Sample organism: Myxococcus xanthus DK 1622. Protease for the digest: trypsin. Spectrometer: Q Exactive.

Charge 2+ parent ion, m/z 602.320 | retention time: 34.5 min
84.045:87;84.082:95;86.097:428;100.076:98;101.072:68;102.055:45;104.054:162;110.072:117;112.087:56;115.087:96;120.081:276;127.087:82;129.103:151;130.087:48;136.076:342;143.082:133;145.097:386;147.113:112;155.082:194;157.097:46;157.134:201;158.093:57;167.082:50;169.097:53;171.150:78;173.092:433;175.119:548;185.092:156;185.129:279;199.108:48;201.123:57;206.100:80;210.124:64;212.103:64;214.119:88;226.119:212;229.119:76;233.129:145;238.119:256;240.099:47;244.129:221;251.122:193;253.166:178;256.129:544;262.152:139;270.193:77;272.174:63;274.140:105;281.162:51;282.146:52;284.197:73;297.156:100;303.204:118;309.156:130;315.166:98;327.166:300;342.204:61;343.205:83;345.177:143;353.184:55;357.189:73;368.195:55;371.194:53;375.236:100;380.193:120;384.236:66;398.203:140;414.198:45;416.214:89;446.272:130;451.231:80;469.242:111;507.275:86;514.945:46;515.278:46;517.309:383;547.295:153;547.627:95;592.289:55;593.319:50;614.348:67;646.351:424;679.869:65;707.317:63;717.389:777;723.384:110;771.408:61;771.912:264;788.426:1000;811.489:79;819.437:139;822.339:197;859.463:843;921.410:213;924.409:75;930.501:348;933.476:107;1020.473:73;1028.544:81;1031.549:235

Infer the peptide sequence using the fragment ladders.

Given a precursor m/z of 602.320 and a charge of 2+, the neutral mass equals 1202.625 Da.

y series, read from the C-terminus, starting from water plus a proton (19.018):
y1 175.119: +156.101 = R
y2 262.152: +87.033 = S
y3 375.236: +113.084 = L/I
y4 446.272: +71.036 = A
y5 517.309: +71.037 = A
y6 646.351: +129.042 = E
y7 717.389: +71.038 = A
y8 788.426: +71.037 = A
y9 859.463: +71.037 = A
y10 930.501: +71.038 = A
y11 1031.549: +101.048 = T
The gap from the last y ion to the whole peptide (MH+) is 172.08, which corresponds to a gap that could be A + T

b fragments, read from the N-terminus, starting with one proton (1.007):
b2 173.092: +172.085 = a gap that could be A + T
b3 274.140: +101.048 = T
b4 345.177: +71.037 = A
b5 416.214: +71.037 = A

Partial sequence: [gap 172.085]TAAAAEAALSR. L = Leu or Ile.

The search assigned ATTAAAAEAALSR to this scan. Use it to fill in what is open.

- AT: calculated 172.085, observed 172.085
The whole peptide comes to 1202.626 Da, against 1202.625 measured.

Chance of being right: 99%
Identified fragments:
84.045: imm(E-H2O)
86.097: imm(L/I)
102.055: imm(E)
112.087: imm(R-NH3)
115.087: internal AA-CO
143.082: internal AA
145.097: a2
155.082: b2-H2O
157.134: internal AL-CO
158.093: y1-NH3
173.092: b2
175.119: y1
185.129: internal AL
201.123: internal LS
214.119: internal AAA
226.119: internal TAA-H2O
244.129: internal TAA
256.129: b3-H2O
262.152: y2
274.140: b3
315.166: y6-NH3++
327.166: b4-H2O
345.177: b4
375.236: y3
398.203: b5-H2O
416.214: b5
446.272: y4
469.242: b6-H2O
507.275: y11-H2O++
517.309: y5
593.319: p-H2O++
646.351: y6
717.389: y7
788.426: y8
859.463: y9
930.501: y10
1031.549: y11